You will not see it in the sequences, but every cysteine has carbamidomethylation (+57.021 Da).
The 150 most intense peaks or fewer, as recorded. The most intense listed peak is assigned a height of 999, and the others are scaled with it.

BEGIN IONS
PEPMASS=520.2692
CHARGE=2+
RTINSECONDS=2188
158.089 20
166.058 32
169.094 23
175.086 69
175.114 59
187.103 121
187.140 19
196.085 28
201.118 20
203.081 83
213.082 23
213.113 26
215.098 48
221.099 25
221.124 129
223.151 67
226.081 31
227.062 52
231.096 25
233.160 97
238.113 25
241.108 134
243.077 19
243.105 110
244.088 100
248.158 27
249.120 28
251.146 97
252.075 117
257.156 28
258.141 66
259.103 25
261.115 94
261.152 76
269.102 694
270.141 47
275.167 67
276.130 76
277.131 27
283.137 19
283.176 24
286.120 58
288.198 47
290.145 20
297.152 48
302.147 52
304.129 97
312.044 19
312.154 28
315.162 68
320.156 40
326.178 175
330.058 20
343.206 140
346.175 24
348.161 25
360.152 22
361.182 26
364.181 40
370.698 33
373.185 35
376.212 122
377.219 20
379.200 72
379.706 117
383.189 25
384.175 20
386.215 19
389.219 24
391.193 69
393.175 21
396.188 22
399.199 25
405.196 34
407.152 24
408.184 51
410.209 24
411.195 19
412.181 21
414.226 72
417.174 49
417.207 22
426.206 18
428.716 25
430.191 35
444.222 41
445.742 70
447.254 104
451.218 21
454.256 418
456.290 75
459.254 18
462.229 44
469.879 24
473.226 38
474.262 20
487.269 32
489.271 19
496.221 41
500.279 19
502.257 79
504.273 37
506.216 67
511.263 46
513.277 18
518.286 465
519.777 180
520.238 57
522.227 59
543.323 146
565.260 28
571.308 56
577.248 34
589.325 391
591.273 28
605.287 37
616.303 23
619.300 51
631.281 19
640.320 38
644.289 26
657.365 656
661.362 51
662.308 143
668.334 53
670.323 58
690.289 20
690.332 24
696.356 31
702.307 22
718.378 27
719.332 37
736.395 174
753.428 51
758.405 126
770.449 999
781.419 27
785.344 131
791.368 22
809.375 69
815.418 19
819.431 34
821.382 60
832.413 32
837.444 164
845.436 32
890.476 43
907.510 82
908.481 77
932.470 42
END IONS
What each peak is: {"518.286": "y5", "589.325": "y6", "736.395": "y7", "837.444": "y8", "376.212": "y3", "447.254": "y4", "304.129": "b3", "203.081": "b2", "908.481": "y9", "276.130": "a3", "445.742": "y9-H2O++", "391.193": "internal ATFA", "175.086": "a2", "315.162": "internal AAAT", "275.167": "y2", "258.141": "y2-NH3", "522.227": "b5", "286.120": "b3-H2O", "571.308": "y6-H2O", "302.147": "internal ATF-H2O", "511.263": "precursor-H2O++", "890.476": "y9-H2O", "320.156": "internal ATF", "819.431": "y8-H2O", "257.156": "y2-H2O", "277.131": "a3 M+1", "718.378": "y7-H2O", "361.182": "internal FAAA", "290.145": "internal FAA", "500.279": "y5-H2O"}
Top candidate: MATFAAATQK - 90%
Cleavages seen: 8 of 9; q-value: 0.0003; From protein: Phage particle protein (gp48, A9J7E5); Taxon: Pseudomonas phage; Observed mass: 1038.524 Da; Order taken from the database: Q9-K10

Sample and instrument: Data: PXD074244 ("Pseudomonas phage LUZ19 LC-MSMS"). Taxonomy: Pseudomonas phage LUZ19. Protease for the digest: trypsin. Data acquired on impact II.